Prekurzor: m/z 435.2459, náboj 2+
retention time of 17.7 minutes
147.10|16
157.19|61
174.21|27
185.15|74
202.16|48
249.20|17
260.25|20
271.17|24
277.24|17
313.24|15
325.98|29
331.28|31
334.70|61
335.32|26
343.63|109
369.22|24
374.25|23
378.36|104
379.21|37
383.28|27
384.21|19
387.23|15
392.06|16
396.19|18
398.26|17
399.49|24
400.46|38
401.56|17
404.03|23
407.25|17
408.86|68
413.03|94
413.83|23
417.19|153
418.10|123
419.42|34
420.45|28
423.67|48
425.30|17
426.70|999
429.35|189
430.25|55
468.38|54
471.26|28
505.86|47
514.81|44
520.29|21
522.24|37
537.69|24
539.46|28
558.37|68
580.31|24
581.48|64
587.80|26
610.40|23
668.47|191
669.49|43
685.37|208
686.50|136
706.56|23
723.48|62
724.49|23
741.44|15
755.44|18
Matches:
#1 NSSLHALK | near certain, 99%
Share of listed intensity explained: 46%; Bond coverage: 7 of 7; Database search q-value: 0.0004; Protein: Sorbin and SH3 domain-containing protein 2 (Sorbs2, Q3UTJ2); Residues: 851-858; Taxon: Mus musculus; Measured neutral mass: 868.477 Da; Order not fixed by the main ion series: none
Fragment matches:
174.21 a(2)
185.15 b(2)-NH3
202.16 b(2)
260.25 y(2)
271.17 b(3)-H2O
331.28 y(3)
374.25 a(4)
378.36 y(7)++
426.70 parent-H2O++
468.38 y(4)
522.24 b(5)-NH3
539.46 b(5)
581.48 y(5)
610.40 b(6)
668.47 y(6)
669.49 y(6) 13C
723.48 b(7)
724.49 b(7) 13C

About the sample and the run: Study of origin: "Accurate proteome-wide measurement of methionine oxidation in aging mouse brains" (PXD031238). Derived from Mus musculus. The sample: strain: C57BL/6; material: brain cortex. Proteins were proteolysed with trypsin. Precursors were fragmented using CID; instrument: Orbitrap Fusion Lumos. Low-resolution MS/MS; allow 0.5 m/z on fragment masses.